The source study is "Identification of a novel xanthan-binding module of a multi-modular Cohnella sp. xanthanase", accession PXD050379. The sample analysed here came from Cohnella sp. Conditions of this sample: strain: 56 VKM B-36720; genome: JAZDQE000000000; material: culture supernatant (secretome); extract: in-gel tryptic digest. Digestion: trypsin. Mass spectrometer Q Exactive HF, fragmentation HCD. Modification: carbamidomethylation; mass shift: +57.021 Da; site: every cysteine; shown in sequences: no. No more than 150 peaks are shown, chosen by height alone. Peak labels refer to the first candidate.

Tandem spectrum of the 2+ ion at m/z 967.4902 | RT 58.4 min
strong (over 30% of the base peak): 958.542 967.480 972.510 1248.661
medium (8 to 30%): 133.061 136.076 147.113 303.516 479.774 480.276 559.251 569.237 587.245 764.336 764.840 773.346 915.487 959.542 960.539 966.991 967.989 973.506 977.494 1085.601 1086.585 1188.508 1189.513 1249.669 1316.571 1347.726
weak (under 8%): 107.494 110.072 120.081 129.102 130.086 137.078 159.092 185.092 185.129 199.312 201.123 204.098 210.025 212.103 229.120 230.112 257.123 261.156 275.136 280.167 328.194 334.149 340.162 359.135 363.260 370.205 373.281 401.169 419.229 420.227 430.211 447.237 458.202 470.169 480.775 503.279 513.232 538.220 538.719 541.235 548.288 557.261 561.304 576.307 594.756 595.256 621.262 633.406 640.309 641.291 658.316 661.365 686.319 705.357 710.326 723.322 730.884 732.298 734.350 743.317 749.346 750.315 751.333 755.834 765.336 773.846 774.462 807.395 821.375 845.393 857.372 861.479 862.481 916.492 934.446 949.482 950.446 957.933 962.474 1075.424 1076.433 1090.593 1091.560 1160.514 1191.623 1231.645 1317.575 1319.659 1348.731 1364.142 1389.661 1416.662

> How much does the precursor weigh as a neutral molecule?
1932.966 Da, obtained as 2 × (m/z − 1.00728).

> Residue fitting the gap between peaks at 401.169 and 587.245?
Gap: 186.076 | Match: tryptophan (W) | Residue mass: 186.079

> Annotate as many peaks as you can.
y5 = 576.31, y6 +E = 705.36, y8 +PL = 915.49, y9 +G = 972.51, y10 +L = 1085.60, y11 +Y = 1248.66, y12 +V = 1347.73, b2 +VE = 229.12, b4 +N[+0.9840]G = 401.17, b5 +W = 587.25, b6 +V = 686.32, b8 +YL = 962.47, y11-17 = 1231.65, b5-18 = 569.24, a2 = 201.12, a5 = 559.25, int. N[+0.9840]GW = 359.14, int. N[+0.9840]GWV = 458.20, imm Y = 136.08, imm W = 159.09, imm Y M+1 = 137.08, y8 M+1 = 916.49, y9 M+1 = 973.51, y11 M+1 = 1249.67, y12 M+1 = 1348.73

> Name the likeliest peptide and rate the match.
1. VEN[+0.9840]GWVYLGPLESNTRV (confidence 95%)